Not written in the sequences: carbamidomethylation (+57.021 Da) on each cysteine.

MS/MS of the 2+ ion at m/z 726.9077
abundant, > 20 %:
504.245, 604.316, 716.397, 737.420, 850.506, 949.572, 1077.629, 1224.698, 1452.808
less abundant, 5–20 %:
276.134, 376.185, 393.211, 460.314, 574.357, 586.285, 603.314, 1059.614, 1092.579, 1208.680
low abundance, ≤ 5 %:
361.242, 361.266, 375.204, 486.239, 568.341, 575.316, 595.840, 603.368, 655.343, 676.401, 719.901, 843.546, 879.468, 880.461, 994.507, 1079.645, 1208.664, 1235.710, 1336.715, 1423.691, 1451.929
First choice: DLFQVIYNVK(hib)K [90%]
Modifications: hydroxyisobutyrylation on K10 | Theoretical neutral mass: 1451.8024 Da | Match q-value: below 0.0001 | Protein match: Disabled homolog 2 (Dab2, P98078) | Precursor neutral mass: 1451.801 Da | Stretches of unproven order: D1-L2, K10-K11
Peak assignments:
internal FQ 276.134
y(2) 361.242
internal FQV 375.204
b(3) 376.185
y(3) 460.314
b(4)-H2O 486.239
b(4) 504.245
y(4) 574.357
a(5) 575.316
b(5)-NH3 586.285
b(5) 603.314
b(6) 716.397
y(5) 737.420
y(6) 850.506
b(7) 879.468
y(7) 949.572
y(8) 1077.629
b(9) 1092.579
y(9) 1224.698
parent 1452.808

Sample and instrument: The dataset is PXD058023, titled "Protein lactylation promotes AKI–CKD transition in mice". The biological material was derived from Mus musculus. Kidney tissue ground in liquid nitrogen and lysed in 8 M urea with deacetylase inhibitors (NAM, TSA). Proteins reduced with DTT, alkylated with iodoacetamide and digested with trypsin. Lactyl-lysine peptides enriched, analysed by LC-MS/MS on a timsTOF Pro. The peptides result from digestion with trypsin. The instrument was timsTOF Pro. These are deconvoluted peaks, so an ion of higher charge, the precursor included, can appear at its 1+ m/z.